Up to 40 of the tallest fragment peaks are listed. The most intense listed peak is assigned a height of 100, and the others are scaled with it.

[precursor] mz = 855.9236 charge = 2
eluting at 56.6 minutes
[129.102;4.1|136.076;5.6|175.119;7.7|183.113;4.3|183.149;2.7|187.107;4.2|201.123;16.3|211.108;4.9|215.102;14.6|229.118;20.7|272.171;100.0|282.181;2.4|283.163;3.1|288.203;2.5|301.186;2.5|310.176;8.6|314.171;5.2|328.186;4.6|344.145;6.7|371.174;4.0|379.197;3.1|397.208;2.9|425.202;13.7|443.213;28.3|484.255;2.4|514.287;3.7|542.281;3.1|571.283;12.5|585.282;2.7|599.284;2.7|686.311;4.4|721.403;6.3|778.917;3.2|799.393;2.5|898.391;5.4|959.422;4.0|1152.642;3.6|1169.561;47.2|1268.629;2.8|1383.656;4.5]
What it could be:
1. EVVDVPLC[Carbamidomethyl]IDSPDPR (0.99)
Modified residues: carbamidomethylation on C8
Theoretical neutral mass: 1709.8294 Da
Cleavages seen: 11 of 14
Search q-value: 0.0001
Observed mass: 1709.833 Da
Residues whose order the peaks leave open: E1-V2, P6-L7, P12-D13
Assigned peaks:
| m/z | ion |
|---|---|
| 175.119 | y1 |
| 272.171 | y2 |
| 484.255 | y4 |
| 571.283 | y5 |
| 686.311 | y6 |
| 799.393 | y7 |
| 959.422 | y8 |
| 1169.561 | y10 |
| 585.282 | y10(2+) |
| 1268.629 | y11 |
| 1383.656 | y12 |
| 229.118 | b2 |
| 328.186 | b3 |
| 443.213 | b4 |
| 542.281 | b5 |
| 211.108 | b2-H2O |
| 310.176 | b3-H2O |
| 425.202 | b4-H2O |
| 201.123 | a2 |
| 514.287 | a5 |
| 187.107 | internal VD-CO |
| 215.102 | internal VD |
| 314.171 | internal VVD |
| 371.174 | internal PLC[Carbamidomethyl] |
| 599.284 | internal PLC[Carbamidomethyl]ID |

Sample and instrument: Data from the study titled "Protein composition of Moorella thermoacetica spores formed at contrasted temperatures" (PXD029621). Origin (species): Moorella thermoacetica ATCC 39073. The sample: strain: ATCC 39073; material: spores; treatment: sporulation at 55 °C; medium: meat liver agar; extract: total spore protein extract. The peptides result from digestion with trypsin. The instrument was Exactive Plus, and the fragmentation method was HCD.